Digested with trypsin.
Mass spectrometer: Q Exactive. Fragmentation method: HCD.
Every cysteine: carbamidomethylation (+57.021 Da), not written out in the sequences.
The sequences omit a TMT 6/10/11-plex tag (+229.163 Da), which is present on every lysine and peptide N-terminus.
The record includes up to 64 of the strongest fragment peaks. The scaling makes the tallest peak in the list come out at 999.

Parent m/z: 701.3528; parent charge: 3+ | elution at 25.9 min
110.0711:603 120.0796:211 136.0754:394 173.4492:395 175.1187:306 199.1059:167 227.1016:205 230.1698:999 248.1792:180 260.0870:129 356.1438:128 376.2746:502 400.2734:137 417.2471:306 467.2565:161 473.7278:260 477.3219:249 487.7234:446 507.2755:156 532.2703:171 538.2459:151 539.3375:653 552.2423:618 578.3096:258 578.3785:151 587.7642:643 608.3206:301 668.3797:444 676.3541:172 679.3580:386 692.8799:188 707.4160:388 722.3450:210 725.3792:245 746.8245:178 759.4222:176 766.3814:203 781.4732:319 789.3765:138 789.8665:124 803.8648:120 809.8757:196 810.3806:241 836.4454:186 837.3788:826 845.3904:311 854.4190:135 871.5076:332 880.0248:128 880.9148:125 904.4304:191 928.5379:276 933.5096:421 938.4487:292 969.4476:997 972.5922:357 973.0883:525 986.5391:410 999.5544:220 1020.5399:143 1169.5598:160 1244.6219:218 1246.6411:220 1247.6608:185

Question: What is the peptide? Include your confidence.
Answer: FETDDHEAFIEYK (confidence 99%)

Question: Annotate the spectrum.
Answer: 110.0711 -> Imm-H, 120.0796 -> Imm-F, 136.0754 -> Imm-Y, 230.1698 -> cleaved tag, 376.2746 -> y1, 487.7234 -> b6(2+), 539.3375 -> y2, 552.2423 -> b7(2+), 587.7642 -> b8(2+), 668.3797 -> y3, 722.3450 -> b4, 781.4732 -> y4, 837.3788 -> b5, 854.4190 -> y12-18(2+), 928.5379 -> y5, 999.5544 -> y6, 1247.6608 -> y8-18
Probable second peptide in the scan: NYAFEDISPEETTK (3+), giving 477.3219 -> y2, 507.2755 -> b2, 578.3096 -> b3, 707.4160 -> y4, 725.3792 -> b4, 933.5096 -> y6, 969.4476 -> b6, 1020.5399 -> y7, 1169.5598 -> b8